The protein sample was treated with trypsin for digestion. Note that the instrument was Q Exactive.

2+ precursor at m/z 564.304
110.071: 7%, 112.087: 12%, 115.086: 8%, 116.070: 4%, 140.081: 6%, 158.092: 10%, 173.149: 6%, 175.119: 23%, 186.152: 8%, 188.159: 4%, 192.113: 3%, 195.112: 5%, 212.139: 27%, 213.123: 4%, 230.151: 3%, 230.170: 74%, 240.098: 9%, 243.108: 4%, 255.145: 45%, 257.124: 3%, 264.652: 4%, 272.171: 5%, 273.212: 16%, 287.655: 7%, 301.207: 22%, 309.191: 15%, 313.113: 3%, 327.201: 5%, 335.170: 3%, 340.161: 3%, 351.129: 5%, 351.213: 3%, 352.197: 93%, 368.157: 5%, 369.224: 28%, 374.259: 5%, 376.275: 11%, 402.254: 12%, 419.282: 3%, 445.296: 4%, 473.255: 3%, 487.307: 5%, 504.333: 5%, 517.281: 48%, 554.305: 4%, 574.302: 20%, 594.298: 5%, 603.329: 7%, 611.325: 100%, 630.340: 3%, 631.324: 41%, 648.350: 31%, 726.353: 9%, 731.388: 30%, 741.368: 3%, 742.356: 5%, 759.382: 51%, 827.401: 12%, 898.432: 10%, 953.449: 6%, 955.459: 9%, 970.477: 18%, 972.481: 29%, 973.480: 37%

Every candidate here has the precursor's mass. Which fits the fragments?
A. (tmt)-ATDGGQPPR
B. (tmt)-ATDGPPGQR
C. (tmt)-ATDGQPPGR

A, peptide (tmt)-ATDGGQPPR. For the b and y ions, the match counts are 13 for A, 9 for B and 9 for C.

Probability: 99%
Ions assigned:
  112.087 imm. R-NH3
  158.092 y1-NH3
  175.119 y1
  195.112 int PP
  230.170 cleaved tag
  243.108 int GGQ
  255.145 y2-NH3
  272.171 y2
  273.212 a1
  301.207 b1
  340.161 int GGQP
  351.213 y3-H2O
  352.197 y3-NH3
  369.224 y3
  374.259 a2
  402.254 b2
  517.281 b3
  554.305 y5
  574.302 b4
  594.298 y6-NH3
  603.329 a5
  611.325 y6
  631.324 b5
  726.353 y7
  731.388 a6
  741.368 b6-H2O
  742.356 b6-NH3
  759.382 b6
  827.401 y8